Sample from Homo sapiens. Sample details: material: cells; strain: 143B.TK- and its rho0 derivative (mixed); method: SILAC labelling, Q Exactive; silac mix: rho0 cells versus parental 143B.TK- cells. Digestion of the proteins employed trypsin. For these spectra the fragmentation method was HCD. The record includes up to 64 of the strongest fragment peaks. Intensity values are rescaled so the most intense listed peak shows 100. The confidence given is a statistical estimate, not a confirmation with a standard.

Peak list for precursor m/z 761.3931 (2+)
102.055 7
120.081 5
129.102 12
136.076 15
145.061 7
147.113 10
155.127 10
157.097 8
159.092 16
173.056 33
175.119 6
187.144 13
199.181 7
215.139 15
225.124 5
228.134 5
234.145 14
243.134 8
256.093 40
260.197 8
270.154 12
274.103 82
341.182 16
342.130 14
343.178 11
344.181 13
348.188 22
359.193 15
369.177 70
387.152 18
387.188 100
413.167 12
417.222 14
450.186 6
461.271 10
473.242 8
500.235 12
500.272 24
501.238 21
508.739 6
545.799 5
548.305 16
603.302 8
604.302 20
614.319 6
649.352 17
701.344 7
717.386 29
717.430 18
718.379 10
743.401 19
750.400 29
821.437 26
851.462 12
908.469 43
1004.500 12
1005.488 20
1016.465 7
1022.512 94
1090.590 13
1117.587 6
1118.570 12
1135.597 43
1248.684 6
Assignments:
ion	m/z
Imm-E	102.06
y1-H2O	129.10
a1	145.06
y1	147.11
b1	173.06
internal TL-CO	187.14
internal TL	215.14
internal LN	228.13
y2	234.15
b2-H2O	256.09
b2	274.10
y3	348.19
a3	359.19
b3-H2O	369.18
b3	387.19
y4	461.27
b4	500.27
y5	548.31
b5	614.32
y6	649.35
b6	701.34
y7	750.40
y8	821.44
y9	908.47
y10-H2O	1004.50
y10-NH3	1005.49
y10	1022.51
y11-H2O	1117.59
y11-NH3	1118.57
y11	1135.60
y12	1248.68
Best hit: (carb)-ETLLNSATTSLNSK
Confidence in the match: 99%
Runners-up: none
Chemical formula: C62H108N18O26
Calculated mass: 1520.7682 Da
Mass error: +2.3 ppm
Backbone bonds with an ion: 13 of 13
Source protein: T-complex protein 1 subunit delta (CCT4, P50991)
Location: 161-174
Organism: Homo sapiens
Observed mass: 1520.772 Da
Residues the ladder does not order: none